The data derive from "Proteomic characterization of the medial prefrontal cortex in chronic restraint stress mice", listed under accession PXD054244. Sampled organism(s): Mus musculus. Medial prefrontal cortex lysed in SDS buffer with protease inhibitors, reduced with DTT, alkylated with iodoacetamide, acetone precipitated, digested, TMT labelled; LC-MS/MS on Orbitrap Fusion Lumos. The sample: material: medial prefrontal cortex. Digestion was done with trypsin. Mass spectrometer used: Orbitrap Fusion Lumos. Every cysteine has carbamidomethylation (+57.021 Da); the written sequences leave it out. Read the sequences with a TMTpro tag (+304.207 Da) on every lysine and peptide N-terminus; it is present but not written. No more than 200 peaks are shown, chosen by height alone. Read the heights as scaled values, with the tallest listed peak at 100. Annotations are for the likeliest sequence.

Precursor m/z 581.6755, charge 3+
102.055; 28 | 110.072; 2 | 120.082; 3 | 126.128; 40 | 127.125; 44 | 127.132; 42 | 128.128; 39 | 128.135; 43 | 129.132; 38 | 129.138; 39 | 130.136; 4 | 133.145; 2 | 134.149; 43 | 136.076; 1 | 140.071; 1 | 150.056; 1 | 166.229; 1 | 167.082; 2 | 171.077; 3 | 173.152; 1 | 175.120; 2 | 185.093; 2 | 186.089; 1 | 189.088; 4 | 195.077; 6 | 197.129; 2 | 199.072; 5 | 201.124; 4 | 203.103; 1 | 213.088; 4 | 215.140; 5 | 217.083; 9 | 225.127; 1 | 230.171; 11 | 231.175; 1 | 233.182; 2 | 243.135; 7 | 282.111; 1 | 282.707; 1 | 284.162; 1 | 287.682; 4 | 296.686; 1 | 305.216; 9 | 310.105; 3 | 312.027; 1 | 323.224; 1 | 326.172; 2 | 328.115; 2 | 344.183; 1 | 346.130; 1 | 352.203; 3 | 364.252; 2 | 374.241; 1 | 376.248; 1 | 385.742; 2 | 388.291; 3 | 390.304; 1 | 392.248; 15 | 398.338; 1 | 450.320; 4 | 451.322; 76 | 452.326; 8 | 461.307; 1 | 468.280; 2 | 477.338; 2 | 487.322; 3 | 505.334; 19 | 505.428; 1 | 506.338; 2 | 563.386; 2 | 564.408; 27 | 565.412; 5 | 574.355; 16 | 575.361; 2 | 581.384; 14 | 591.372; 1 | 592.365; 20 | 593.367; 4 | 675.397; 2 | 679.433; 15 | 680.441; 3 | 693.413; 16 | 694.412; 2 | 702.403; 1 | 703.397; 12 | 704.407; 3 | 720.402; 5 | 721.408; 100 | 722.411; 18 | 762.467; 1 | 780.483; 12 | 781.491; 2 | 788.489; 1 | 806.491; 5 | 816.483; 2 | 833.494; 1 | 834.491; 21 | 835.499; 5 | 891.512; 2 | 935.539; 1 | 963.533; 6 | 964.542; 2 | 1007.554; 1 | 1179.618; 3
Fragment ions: 102.055 = imm E | 126.128 = reporter | 127.125 = reporter | 127.132 = reporter | 128.128 = reporter | 128.135 = reporter | 129.132 = reporter | 129.138 = reporter | 130.136 = reporter | 133.145 = reporter | 134.149 = reporter | 189.088 = SE-28 internal | 199.072 = SE-18 internal | 201.124 = LS internal | 215.140 = EL-28 internal | 217.083 = SE internal | 225.127 = EL-18 internal | 243.135 = EL internal | 282.707 = y2(2+) | 305.216 = whole tag | 326.172 = LET-18 internal | 344.183 = LET internal | 364.252 = a1 | 392.248 = b1 | 451.322 = y1 | 452.326 = y1+i | 477.338 = a2 | 487.322 = b2-18 | 505.334 = b2 | 506.338 = b2+i | 564.408 = y2 | 565.412 = y2+i | 574.355 = b3-18 | 575.361 = b3-18+i | 592.365 = b3 | 593.367 = b3+i | 679.433 = y3 | 680.441 = y3+i | 693.413 = a4 | 694.412 = a4+i | 703.397 = b4-18 | 704.407 = b4-18+i | 721.408 = b4 | 722.411 = b4+i | 762.467 = y4-18 | 780.483 = y4 | 781.491 = y4+i | 816.483 = b5-18 | 834.491 = b5 | 835.499 = b5+i | 891.512 = y5-18 | 935.539 = a6 | 963.533 = b6 | 964.542 = b6+i | 1179.618 = b8
Peptide matches:
* SLSELETDIK - 0.99
PTMs: only the fixed ones
Share of listed intensity explained: 88%
Bond coverage: 9 of 9
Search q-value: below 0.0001